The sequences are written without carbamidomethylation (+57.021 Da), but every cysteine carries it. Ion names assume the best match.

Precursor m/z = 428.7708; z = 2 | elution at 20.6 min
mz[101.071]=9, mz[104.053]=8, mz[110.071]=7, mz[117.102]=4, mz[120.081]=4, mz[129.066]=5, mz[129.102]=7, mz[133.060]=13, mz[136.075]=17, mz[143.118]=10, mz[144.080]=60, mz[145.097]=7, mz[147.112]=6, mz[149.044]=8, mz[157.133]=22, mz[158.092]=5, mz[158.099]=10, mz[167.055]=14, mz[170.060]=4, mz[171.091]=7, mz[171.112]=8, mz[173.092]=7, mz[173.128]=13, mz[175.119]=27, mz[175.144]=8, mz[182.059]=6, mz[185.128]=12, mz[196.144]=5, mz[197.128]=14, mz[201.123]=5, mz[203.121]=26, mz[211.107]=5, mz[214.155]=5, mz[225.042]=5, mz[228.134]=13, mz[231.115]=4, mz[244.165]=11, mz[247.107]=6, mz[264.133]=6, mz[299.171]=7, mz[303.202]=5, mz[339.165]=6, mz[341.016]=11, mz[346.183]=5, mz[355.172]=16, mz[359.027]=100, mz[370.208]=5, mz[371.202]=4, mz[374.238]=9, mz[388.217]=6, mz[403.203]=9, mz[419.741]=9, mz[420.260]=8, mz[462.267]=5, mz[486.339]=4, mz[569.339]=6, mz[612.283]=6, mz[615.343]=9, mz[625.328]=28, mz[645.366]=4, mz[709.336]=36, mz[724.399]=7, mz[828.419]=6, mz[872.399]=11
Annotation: {"175.119": "y1", "486.339": "y4", "371.202": "b3", "569.339": "b5", "158.092": "y1-17", "420.260": "parent-17^2+"}
Sequences that fit:
1. RVDVVLR | 0.90
Elemental formula: C37H69N13O10
Precursor error: -2.3 ppm
Bonds covered: 3 of 6
Observed mass: 855.527 Da
Order taken from the database: R1-D3

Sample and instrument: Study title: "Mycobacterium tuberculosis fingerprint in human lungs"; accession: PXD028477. The study's record names Homo sapiens and Mycobacterium tuberculosis H37Rv. Conditions of this sample: material: exhaled breath condensate; extract: total protein, trypsin digest. The proteins had been digested by trypsin. Tandem mass spectra were obtained on Q Exactive HF-X.